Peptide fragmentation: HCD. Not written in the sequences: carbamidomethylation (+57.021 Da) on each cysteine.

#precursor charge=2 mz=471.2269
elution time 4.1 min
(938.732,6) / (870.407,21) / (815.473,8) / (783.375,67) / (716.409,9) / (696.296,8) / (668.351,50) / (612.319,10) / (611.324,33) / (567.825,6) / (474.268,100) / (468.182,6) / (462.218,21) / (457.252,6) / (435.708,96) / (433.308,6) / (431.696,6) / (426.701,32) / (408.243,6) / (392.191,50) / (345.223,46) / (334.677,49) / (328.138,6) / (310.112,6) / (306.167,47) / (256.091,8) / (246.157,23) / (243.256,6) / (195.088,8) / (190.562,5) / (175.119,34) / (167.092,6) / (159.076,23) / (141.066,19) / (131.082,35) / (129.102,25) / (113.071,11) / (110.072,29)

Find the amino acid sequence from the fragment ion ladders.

The precursor has m/z 471.2269 and charge 2+, which gives a neutral mass of 940.439 Da.

y series, C-terminal residue first, counted from water plus a proton (19.018):
y1 175.119: +156.101 = R
y2 246.157: +71.038 = A
y3 345.223: +99.066 = V
y4 474.268: +129.045 = E
y5 611.324: +137.056 = H
y6 668.351: +57.027 = G
y7 783.375: +115.024 = maybe D
y8 870.407: +87.032 = S
Beyond the last y ion, up to the whole peptide (MH+): 71.04 = A

In the b series, reading runs from the N-terminus and begins at a proton (1.007):
b2 159.076: +158.069 = a gap consistent with A + S, or G + T
b ion 468.182: +309.106 = an unread stretch
b ion 696.296: +228.114 = a gap consistent with D + L/I, or E + V
What remains between the final b ion and the whole peptide (MH+, less water)? 227.14 = a gap consistent with A + R, or L/I + N, or Q + V

Together the steps give AS<gap 115.024>GHEVAR, with each open stretch written as its mass.

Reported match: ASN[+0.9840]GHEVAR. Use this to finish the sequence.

115.024 Da is N[+0.9840], whose residues add up to 115.027.
Calculated mass 940.436 Da; observed 940.439 Da.

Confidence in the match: 99%
Peak assignments:
m/z 110.072: Imm-H
m/z 131.082: a2
m/z 141.066: b2-18
m/z 159.076: b2
m/z 167.092: internal GH-28
m/z 175.119: y1
m/z 195.088: internal GH
m/z 246.157: y2
m/z 256.091: b3-18
m/z 306.167: y5^2+
m/z 310.112: internal N[+0.9840]GH
m/z 334.677: y6^2+
m/z 345.223: y3
m/z 392.191: y7^2+
m/z 426.701: y8-18^2+
m/z 435.708: y8^2+
m/z 462.218: precursor-18^2+
m/z 468.182: b5
m/z 474.268: y4
m/z 611.324: y5
m/z 668.351: y6
m/z 696.296: b7
m/z 783.375: y7
m/z 870.407: y8